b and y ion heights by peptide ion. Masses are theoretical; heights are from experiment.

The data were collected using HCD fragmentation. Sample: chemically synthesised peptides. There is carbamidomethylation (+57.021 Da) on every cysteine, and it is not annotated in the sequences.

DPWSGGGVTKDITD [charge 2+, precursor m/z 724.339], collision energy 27
134.045 = 8 <y(1)>
213.087 = 38 <b(2)>
235.092 = 100 <y(2)>
348.177 = 3 <y(3)>
399.166 = 47 <b(3)>
486.198 = 33 <b(4)>
493.241 = 6 <b(10) 2+>
543.220 = 6 <b(5)>
550.754 = 57 <b(11) 2+>
591.298 = 23 <y(5)>
600.241 = 6 <b(6)>
607.296 = 13 <b(12) 2+>
618.299 = 13 <y(12) 2+>
657.263 = 5 <b(7)>
657.820 = 43 <b(13) 2+>
666.825 = 19 <y(13) 2+>
692.346 = 30 <y(6)>
756.331 = 18 <b(8)>
791.415 = 6 <y(7)>
848.436 = 13 <y(8)>
857.379 = 8 <b(9)>
905.457 = 18 <y(9)>
962.479 = 55 <y(10)>
985.474 = 8 <b(10)>
1049.511 = 62 <y(11)>
1100.501 = 31 <b(11)>
1213.585 = 41 <b(12)>
1235.590 = 18 <y(12)>

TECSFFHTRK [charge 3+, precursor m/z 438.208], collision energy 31
147.113 = 55 <y(1)>
231.098 = 25 <b(2)>
344.698 = 13 <y(5) 2+>
404.262 = 22 <y(3)>
418.232 = 26 <y(6) 2+>
461.748 = 25 <y(7) 2+>
541.320 = 34 <y(4)>
541.764 = 100 <y(8) 2+>
606.285 = 33 <y(9) 2+>
688.389 = 29 <y(5)>
835.457 = 19 <y(6)>

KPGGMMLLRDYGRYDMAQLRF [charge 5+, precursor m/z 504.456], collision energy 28
166.086 = 18 <y(1)>
218.139 = 1 <y(3) 2+>
226.155 = 3 <b(2)>
282.169 = 1 <y(4) 2+>
322.187 = 11 <y(2)>
340.198 = 4 <b(4)>
435.271 = 47 <y(3)>
471.238 = 12 <b(5)>
492.778 = 1 <b(9) 2+>
550.291 = 3 <b(10) 2+>
563.330 = 37 <y(4)>
585.289 = 100 <b(15) 3+>
600.303 = 19 <y(9) 2+>
601.970 = 15 <y(14) 3+>
628.969 = 41 <b(16) 3+>
639.665 = 25 <y(15) 3+>
652.648 = 36 <b(17) 3+>
683.345 = 10 <y(16) 3+>
695.334 = 4 <b(18) 3+>
715.363 = 1 <b(7)>